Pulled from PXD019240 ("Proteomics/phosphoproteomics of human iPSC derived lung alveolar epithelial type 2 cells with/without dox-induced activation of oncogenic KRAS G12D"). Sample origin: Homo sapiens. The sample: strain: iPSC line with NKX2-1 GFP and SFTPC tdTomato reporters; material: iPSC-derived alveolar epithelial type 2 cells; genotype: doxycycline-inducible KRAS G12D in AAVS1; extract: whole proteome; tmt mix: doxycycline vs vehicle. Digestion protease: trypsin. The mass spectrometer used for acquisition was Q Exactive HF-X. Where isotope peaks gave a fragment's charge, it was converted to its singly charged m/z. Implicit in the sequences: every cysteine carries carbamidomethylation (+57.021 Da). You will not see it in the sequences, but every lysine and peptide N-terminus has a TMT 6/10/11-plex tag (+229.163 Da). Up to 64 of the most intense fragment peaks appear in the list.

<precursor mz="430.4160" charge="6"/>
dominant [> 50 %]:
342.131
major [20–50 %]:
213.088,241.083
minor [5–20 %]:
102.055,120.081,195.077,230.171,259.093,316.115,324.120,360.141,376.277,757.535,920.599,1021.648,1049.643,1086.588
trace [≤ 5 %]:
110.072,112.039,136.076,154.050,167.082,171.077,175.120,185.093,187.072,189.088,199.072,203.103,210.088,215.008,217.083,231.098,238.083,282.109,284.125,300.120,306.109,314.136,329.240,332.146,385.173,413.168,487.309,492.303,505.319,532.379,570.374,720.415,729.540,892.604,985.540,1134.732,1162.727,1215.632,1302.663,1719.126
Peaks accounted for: 175.12 y1 | 532.38 y2 | 985.54 y7 | 1086.59 y8 | 1215.63 y9 | 1302.66 y10 | 757.54 b3 | 920.60 b4 | 1049.64 b5 | 1162.73 b6 | 729.54 a3 | 892.60 a4 | 1021.65 a5 | 1134.73 a6 | 102.06 Imm-E | 110.07 Imm-H | 136.08 Imm-Y | 230.17 intact tag
Ranked matches:
1. GLKYELISETGGSHDKR [99%]
PTMs: only the fixed ones | Calculated monoisotopic mass: 2576.4531 Da | Mass error: -0.3 ppm | Intensity explained: 25% | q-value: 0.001 | Neutral mass: 2576.452 Da | Stretches of unproven order: G1-K3, G11-D15